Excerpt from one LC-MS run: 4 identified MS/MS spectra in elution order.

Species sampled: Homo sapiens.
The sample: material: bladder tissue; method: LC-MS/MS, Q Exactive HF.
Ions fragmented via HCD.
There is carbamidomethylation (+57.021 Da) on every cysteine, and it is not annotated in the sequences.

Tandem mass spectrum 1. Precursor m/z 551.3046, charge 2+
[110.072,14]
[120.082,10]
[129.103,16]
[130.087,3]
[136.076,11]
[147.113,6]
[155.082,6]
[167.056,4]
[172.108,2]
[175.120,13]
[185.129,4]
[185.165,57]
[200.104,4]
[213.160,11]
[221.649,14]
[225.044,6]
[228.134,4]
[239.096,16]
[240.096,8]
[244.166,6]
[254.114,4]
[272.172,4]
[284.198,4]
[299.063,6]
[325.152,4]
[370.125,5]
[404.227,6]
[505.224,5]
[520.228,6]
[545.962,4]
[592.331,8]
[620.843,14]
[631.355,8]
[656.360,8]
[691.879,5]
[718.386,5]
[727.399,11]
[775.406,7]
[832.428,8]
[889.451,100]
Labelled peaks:
175.120: y1
185.129: LA internal
185.165: a2
213.160: b2
228.134: IGG internal
404.227: y4
631.355: y7
718.386: y8
775.406: y9
832.428: y10
889.451: y11
Putative peptide: VIGGGSGGLASAR, 0.99
Mods: none | Monoisotopic mass: 1100.5938 Da | Cleavages seen: 7 of 12 | Taxon: Homo sapiens | Stretches of unproven order: V1-I2, G7-L9, A10-A12

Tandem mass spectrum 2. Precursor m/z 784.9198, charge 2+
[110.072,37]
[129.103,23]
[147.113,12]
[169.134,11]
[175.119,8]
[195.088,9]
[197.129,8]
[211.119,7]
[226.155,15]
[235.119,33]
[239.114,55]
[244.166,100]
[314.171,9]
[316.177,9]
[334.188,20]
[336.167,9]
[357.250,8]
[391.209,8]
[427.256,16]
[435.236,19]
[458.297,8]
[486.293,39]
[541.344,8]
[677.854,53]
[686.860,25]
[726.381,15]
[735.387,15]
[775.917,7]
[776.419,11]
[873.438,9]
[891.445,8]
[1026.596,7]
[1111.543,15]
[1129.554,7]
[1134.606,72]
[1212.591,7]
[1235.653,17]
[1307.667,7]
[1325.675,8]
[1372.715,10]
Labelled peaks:
110.072: immonium H
129.103: y1-H2O
147.113: y1
169.134: a2
197.129: b2
211.119: HT-CO internal
226.155: y2-H2O
235.119: PH internal
239.114: HT internal
244.166: y2
316.177: b3-H2O
334.188: b3
336.167: PHT internal
357.250: y3
435.236: b4
458.297: y4
677.854: y12-H2O++
686.860: y12++
726.381: y13-H2O++
735.387: y13++
775.917: prec-H2O++
776.419: prec-H2O++ iso1
1111.543: b10
1134.606: y10
1212.591: b11
1235.653: y11
1307.667: b12-H2O
1325.675: b12
1372.715: y12
Putative peptide: VPHTPSSYIETLPK, 0.99
Mods: none | Monoisotopic mass: 1567.8246 Da | Cleavages seen: 8 of 13 | Taxon: Homo sapiens | Stretches of unproven order: P5-E10

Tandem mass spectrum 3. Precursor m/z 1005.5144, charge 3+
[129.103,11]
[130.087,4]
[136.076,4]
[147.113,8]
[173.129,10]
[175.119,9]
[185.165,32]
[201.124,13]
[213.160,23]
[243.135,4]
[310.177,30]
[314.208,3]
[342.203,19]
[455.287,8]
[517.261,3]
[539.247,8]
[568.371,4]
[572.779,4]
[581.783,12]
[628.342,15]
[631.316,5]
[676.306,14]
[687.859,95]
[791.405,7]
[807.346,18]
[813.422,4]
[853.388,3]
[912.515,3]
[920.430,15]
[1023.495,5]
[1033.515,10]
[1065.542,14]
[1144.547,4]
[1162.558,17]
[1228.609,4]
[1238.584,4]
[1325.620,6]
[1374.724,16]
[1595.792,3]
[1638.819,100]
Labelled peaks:
129.103: y1-H2O
130.087: y1-NH3
136.076: immonium Y
147.113: y1
185.165: VI-CO internal
213.160: VI internal
243.135: EL internal
310.177: y2
342.203: LVE internal
455.287: LVEL internal
517.261: y8++
539.247: y4
572.779: y9-H2O++
581.783: y9++
631.316: y10++
676.306: y5
687.859: y11++
807.346: y6
920.430: y7
1033.515: y8
1144.547: y9-H2O
1162.558: y9
Putative peptide: [Acetyl]-DKIQAVIDSGVCRRLVELLMHNDYK, 0.90
Mods: acetylation on the N-terminus | Monoisotopic mass: 3013.5477 Da | Cleavages seen: 10 of 24 | Taxon: Homo sapiens | Stretches of unproven order: D1-R14, N22-D23

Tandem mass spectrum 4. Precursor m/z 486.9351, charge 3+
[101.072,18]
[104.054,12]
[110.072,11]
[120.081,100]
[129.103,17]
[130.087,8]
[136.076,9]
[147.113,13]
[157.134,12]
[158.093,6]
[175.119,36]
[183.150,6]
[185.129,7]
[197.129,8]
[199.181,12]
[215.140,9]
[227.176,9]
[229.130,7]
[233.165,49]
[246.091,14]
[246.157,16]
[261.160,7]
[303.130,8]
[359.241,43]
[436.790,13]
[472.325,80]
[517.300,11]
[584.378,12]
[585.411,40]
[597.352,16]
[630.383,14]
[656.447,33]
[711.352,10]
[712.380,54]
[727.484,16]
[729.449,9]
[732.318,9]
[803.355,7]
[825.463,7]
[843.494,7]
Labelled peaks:
101.072: immonium Q
158.093: y1-NH3
175.119: y1
229.130: y2-NH3
246.157: y2
303.130: b3
359.241: y3
472.325: y4
585.411: y5
656.447: y6
727.484: y7
732.318: b8
803.355: b9
Putative peptide: SSQVSDGAAAILLAR, 0.99
Mods: none | Monoisotopic mass: 1457.7838 Da | Cleavages seen: 8 of 14 | Taxon: Homo sapiens | Stretches of unproven order: S1-Q3, V4-A8